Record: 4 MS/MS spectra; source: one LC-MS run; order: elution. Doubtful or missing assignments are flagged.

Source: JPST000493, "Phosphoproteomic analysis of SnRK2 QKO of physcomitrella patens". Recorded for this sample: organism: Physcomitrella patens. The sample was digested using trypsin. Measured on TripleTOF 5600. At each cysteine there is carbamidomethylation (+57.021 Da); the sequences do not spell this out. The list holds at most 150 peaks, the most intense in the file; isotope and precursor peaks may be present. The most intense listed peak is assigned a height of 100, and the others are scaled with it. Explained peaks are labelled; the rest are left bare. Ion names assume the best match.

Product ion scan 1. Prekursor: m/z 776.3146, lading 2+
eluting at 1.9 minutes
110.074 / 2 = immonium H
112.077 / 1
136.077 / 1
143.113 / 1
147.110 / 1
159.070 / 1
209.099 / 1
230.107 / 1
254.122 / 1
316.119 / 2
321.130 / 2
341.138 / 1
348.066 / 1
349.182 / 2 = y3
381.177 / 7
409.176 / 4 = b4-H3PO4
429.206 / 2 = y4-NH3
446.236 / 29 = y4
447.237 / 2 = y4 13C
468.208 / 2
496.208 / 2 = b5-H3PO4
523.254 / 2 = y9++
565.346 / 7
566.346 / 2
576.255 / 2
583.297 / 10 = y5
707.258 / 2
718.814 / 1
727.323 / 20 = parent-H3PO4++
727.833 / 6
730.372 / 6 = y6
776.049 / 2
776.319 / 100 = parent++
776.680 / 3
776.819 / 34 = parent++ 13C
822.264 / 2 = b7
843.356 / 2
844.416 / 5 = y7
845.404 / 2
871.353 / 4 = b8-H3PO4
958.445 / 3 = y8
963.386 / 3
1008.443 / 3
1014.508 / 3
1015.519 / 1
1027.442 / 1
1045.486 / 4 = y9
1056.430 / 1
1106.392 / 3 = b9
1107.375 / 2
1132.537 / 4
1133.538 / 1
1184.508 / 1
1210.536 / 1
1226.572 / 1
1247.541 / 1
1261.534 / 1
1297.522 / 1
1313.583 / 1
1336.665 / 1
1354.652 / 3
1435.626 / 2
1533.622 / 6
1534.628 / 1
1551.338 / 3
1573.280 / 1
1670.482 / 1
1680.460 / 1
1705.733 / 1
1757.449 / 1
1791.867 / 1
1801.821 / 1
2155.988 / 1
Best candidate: (-17.03)-QDS(+79.97)LSNNFHPSSR
Confidence in the match: 99%

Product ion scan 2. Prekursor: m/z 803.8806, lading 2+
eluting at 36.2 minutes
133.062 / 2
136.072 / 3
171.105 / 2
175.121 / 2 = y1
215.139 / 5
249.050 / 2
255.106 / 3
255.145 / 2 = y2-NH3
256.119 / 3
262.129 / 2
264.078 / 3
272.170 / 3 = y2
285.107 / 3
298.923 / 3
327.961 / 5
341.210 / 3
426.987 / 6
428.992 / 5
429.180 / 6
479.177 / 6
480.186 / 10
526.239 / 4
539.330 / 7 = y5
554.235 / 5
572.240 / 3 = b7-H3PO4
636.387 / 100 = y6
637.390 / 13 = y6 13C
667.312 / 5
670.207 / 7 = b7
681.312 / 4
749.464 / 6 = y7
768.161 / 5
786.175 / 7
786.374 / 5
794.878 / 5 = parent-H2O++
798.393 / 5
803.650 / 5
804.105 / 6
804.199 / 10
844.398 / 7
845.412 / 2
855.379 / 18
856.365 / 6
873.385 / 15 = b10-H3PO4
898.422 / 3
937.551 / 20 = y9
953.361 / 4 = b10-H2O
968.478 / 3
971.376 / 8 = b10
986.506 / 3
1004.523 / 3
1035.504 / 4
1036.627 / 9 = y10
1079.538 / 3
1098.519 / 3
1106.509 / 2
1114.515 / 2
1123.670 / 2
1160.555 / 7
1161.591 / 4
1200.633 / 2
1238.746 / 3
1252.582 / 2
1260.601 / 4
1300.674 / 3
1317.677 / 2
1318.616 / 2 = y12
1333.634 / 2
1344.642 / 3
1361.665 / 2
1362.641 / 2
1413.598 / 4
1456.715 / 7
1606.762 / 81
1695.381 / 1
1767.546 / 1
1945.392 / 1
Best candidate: GGSSDS(+79.97)VSTIPPGLPR
Confidence in the match: 45%
Lower-ranked matches: GGSS(+79.97)DSVSTIPPGLPR [40%]; GGS(+79.97)SDSVSTIPPGLPR [15%]
The doubt is over which residue is modified.

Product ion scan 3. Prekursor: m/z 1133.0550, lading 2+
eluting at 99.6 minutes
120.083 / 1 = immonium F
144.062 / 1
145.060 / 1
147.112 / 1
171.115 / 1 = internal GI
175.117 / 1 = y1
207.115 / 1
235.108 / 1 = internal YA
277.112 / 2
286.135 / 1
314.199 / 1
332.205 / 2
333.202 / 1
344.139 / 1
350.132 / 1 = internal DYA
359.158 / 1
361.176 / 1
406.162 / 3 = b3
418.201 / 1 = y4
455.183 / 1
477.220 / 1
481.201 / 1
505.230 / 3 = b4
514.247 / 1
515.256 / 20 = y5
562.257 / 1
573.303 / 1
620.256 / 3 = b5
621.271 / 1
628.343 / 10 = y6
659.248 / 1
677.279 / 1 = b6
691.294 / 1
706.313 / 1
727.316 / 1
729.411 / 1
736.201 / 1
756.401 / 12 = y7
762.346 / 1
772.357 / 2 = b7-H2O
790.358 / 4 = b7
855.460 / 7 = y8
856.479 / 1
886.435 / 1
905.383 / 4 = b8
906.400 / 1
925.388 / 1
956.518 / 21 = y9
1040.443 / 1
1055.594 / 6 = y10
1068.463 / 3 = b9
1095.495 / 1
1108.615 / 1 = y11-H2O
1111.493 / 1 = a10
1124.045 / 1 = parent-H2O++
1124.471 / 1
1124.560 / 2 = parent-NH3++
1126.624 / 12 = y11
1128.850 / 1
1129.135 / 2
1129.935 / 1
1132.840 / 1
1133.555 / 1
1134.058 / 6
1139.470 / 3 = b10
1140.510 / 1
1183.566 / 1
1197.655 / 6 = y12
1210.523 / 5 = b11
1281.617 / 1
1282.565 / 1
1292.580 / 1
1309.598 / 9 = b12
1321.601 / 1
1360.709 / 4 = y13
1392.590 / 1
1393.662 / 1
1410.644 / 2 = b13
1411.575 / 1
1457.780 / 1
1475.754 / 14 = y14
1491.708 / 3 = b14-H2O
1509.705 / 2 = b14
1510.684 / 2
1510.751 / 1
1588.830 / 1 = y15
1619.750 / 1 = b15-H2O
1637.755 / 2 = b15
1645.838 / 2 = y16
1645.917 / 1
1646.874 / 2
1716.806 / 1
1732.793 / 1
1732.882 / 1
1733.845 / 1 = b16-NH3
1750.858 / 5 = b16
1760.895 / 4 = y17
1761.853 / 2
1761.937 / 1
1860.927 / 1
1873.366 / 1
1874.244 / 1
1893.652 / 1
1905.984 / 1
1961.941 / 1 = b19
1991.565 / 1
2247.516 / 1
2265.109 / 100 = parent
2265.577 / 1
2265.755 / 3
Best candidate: FEEVDGIDYAAVTVQLPGGER
Confidence in the match: 99%

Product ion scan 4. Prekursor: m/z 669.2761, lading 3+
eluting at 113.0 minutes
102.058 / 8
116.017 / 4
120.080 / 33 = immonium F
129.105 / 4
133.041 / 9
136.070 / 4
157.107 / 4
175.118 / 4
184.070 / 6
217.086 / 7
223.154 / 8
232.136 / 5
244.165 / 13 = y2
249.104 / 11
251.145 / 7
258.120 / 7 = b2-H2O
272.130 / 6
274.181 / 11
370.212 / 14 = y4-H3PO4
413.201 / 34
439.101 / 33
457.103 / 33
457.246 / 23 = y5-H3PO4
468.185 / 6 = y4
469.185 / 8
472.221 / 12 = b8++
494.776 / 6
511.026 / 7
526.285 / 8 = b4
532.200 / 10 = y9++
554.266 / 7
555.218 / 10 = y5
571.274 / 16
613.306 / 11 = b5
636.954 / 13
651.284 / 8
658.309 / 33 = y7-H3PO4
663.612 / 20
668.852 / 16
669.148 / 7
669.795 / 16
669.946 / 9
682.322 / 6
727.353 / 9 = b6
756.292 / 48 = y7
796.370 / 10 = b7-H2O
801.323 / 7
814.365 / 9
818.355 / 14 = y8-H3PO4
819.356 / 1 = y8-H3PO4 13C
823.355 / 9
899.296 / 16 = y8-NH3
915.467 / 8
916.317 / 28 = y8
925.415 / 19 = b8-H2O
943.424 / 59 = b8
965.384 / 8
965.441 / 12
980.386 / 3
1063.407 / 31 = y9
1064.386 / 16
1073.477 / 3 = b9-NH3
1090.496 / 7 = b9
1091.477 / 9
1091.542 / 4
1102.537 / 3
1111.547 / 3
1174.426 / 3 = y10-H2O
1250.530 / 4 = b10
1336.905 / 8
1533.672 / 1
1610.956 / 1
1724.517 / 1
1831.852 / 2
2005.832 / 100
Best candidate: FQHLSNSEFCSNSGS(+79.97)PK
Confidence in the match: 99%